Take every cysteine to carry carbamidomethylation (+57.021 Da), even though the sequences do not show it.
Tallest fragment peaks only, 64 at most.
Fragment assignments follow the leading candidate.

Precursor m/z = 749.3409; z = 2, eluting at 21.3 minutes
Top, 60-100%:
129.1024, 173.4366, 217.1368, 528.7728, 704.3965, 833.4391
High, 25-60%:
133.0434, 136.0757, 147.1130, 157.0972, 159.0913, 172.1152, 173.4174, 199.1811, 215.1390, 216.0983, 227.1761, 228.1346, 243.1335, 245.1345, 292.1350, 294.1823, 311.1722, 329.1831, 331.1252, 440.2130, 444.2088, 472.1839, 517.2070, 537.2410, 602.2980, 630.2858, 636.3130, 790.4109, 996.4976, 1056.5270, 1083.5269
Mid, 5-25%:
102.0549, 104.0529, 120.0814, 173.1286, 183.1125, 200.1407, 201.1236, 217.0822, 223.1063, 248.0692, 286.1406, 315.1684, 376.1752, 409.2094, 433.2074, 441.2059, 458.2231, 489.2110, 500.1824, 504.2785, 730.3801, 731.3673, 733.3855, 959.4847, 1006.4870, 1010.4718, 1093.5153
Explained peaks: 147.1130: y1; 294.1823: y2; 409.2094: y3; 733.3855: y6; 790.4109: y7; 1006.4870: y9; 1093.5153: y10; 245.1345: b2; 129.1024: y1-H2O; 217.1368: a2; 102.0549: E immonium; 104.0529: M immonium; 120.0814: F immonium; 133.0434: C(cam) immonium
Putative peptide: MLCSSEGPQVDFK (95%)
Mods: only the fixed ones
Molecular formula: C63H100N16O22S2
Bonds covered: 8 of 12
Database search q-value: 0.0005
Observed mass: 1496.667 Da
Order taken from the database: M1-L2, S5-E6, P8-V10

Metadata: The material is from Arabidopsis thaliana. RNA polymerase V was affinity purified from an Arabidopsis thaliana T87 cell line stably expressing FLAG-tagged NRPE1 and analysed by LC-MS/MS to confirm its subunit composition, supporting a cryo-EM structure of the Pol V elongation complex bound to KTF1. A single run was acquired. Experimental condition: strain: T87 cell line; material: cultured cells; genotype: stably expressing 3xFLAG-10xHis-NRPE1 and GFP; extract: anti-FLAG affinity purified Pol V complex; medium: JPL3 medium. enzyme=trypsin. Data were collected with HCD fragmentation on Q Exactive.